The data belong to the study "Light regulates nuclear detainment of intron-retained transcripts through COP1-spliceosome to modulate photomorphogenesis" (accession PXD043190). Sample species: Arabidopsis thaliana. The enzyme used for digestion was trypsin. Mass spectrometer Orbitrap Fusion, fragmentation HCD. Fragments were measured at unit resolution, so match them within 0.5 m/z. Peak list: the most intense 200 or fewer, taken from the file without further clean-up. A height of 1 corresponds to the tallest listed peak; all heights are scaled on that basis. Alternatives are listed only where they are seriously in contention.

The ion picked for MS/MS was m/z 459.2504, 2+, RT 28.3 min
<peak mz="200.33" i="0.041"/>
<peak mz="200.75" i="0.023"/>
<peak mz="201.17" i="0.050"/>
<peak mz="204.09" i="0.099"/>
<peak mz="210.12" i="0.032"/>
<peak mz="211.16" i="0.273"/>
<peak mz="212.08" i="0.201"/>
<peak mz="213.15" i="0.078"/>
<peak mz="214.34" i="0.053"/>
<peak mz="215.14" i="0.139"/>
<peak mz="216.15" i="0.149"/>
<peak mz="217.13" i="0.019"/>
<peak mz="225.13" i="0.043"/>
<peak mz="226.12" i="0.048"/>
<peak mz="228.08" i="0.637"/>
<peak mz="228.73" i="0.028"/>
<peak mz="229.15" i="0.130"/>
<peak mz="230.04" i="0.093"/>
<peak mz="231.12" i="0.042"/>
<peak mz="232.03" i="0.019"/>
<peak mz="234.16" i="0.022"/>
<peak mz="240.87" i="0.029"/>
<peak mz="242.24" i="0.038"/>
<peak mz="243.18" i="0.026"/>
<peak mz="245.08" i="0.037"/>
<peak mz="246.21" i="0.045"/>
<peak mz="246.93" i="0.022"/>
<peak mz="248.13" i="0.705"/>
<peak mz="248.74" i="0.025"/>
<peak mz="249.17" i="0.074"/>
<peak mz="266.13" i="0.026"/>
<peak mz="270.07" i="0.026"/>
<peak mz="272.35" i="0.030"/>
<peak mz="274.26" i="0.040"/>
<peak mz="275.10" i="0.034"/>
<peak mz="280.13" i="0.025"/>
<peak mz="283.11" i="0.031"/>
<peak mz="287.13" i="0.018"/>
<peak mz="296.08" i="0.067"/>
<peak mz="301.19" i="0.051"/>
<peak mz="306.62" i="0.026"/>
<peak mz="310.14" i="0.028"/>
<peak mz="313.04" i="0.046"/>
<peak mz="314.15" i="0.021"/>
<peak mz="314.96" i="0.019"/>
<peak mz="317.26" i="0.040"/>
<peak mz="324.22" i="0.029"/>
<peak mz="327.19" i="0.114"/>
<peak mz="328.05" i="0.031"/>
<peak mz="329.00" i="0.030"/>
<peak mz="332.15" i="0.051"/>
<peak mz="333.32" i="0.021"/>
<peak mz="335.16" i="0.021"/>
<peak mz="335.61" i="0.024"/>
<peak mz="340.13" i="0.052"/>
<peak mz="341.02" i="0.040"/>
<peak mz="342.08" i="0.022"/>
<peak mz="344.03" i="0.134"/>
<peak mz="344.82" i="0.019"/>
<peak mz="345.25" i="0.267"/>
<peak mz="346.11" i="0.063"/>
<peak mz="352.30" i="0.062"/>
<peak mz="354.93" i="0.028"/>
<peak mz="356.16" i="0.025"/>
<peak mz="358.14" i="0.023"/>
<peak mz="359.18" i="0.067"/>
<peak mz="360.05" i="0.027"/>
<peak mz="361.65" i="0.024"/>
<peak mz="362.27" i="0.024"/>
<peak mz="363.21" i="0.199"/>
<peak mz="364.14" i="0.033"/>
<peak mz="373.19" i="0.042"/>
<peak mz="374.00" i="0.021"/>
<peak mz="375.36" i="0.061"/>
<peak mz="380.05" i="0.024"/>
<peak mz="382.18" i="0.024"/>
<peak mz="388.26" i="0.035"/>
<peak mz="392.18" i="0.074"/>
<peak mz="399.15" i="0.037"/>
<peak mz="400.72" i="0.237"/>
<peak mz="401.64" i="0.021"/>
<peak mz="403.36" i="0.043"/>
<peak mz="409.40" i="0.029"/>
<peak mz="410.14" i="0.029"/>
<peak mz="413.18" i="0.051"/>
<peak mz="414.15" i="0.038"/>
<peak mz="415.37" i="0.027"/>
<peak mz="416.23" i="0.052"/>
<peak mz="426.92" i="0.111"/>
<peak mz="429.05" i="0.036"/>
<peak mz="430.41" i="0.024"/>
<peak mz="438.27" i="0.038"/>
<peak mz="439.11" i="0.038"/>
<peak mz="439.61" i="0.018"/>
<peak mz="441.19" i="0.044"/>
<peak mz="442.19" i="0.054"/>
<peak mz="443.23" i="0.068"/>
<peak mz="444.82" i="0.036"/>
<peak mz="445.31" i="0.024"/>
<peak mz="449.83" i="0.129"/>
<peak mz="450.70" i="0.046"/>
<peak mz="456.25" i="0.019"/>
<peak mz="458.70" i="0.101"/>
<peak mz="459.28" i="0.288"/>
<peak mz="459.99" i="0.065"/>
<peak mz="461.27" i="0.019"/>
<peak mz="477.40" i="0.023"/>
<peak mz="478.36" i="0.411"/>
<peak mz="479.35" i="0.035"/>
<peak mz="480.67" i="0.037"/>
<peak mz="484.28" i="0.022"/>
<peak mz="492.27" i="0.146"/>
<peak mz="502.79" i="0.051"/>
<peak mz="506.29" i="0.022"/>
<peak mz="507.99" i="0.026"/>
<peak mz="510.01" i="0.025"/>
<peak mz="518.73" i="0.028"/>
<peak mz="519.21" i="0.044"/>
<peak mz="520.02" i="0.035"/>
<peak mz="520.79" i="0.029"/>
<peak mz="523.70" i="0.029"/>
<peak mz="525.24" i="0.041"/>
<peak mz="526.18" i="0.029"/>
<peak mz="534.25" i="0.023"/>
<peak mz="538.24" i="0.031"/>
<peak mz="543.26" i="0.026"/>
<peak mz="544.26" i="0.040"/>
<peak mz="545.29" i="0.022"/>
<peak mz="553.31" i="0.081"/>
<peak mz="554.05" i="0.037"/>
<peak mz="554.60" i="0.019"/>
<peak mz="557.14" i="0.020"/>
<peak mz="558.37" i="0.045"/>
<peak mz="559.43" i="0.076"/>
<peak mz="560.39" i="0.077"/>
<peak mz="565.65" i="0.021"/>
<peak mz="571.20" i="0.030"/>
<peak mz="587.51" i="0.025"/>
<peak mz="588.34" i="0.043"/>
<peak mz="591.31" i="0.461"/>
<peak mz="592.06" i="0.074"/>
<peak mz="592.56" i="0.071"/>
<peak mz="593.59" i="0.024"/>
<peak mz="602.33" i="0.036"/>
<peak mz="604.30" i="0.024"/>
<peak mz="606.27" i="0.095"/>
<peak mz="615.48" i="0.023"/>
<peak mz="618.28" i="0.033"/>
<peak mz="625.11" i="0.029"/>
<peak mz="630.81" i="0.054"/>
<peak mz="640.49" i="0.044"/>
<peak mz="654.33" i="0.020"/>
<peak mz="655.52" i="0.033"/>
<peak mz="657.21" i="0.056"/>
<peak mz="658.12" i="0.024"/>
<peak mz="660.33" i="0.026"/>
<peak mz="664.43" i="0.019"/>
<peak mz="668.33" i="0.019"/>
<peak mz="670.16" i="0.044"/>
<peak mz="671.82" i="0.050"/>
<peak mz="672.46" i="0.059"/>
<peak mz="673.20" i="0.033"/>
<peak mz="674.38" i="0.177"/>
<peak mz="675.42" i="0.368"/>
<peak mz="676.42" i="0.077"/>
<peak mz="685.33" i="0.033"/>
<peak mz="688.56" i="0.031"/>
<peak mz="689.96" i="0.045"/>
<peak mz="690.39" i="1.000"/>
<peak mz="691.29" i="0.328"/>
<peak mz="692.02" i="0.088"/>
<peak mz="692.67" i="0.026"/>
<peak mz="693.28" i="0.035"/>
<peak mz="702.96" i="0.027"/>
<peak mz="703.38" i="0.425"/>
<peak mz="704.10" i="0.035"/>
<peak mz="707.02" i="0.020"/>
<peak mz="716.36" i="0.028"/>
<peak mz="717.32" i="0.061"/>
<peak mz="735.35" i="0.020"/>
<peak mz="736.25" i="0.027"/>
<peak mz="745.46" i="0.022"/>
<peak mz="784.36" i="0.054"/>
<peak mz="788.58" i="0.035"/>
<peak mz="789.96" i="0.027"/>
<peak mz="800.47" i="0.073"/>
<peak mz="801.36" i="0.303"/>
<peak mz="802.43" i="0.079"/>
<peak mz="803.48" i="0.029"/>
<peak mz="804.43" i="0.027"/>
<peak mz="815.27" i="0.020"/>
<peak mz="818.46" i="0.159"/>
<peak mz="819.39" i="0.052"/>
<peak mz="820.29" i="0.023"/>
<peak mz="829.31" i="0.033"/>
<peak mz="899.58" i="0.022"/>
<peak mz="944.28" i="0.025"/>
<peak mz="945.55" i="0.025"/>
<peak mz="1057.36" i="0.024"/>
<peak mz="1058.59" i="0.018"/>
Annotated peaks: b2-H2O 210.12, b2-NH3 211.16, b2 228.08, y2 248.13, b3 327.19, y3-H2O 345.25, y3 363.21, y3 iso1 364.14, y7-H2O++ 400.72, y4 478.36, y4 iso1 479.35, y5 591.31, y6 690.39, y6 iso1 691.29, y7 818.46, y7 iso1 819.39
Peptide call: VQVIDDTK
Assignment confidence: 99%
Competing matches: none close
Modifications: none
Elemental formula: C39H68N10O15
Explained intensity: 35%
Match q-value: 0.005
Neutral mass: 916.486 Da
Termini: one end was not made by the enzyme
Order taken from the database: T7-K8